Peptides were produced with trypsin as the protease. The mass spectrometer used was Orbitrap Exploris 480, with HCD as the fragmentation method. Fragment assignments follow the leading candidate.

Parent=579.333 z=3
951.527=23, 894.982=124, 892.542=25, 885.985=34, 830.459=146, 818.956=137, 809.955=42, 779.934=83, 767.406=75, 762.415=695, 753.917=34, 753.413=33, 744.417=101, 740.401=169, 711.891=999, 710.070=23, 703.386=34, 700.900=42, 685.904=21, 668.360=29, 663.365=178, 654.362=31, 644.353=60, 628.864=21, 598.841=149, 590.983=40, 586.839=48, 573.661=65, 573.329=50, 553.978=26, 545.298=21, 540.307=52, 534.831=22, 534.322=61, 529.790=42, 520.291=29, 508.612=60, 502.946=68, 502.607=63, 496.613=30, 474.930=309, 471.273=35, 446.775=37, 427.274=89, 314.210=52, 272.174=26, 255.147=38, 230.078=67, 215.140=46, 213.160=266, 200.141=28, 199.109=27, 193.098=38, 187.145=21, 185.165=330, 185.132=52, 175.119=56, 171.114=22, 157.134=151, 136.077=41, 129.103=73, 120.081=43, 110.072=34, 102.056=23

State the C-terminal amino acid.
The residue is arginine (R).

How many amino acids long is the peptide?
Residues: 15.

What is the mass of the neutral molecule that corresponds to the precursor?
Taking the proton mass 1.00728 off the m/z and then multiplying by 3 gives 1734.977 Da.

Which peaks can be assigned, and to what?
175.119 = y1 +R | 272.174 = y2 +P | 471.273 = y4 +AQ | 427.274 = y7(2+) +RLL | 534.322 = y9(2+) +VD | 598.841 = y10(2+) +E | 663.365 = y11(2+) +E | 711.891 = y12(2+) +P | 474.930 = y12(3+) | 762.415 = y13(2+) +T | 508.612 = y13(3+) | 818.956 = y14(2+) +L | 213.160 = b2 +VL | 314.210 = b3 +T | 540.307 = b5 +PE | 255.147 = y2-NH3 | 951.527 = y8-NH3 | 654.362 = y11-H2O(2+) | 703.386 = y12-NH3(2+) | 753.413 = y13-H2O(2+) | 809.955 = y14-H2O(2+) | 185.165 = a2 | 573.329 = parent-H2O(3+) | 573.661 = parent-NH3(3+) | 171.114 = internal-TP-CO | 187.145 = internal-LT-CO | 199.109 = internal-TP | 215.140 = internal-LT | 102.056 = E immonium | 753.917 = y13-H2O(2+) M+1

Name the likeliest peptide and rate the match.
VLTPEEVDRLLAQPR [0.99]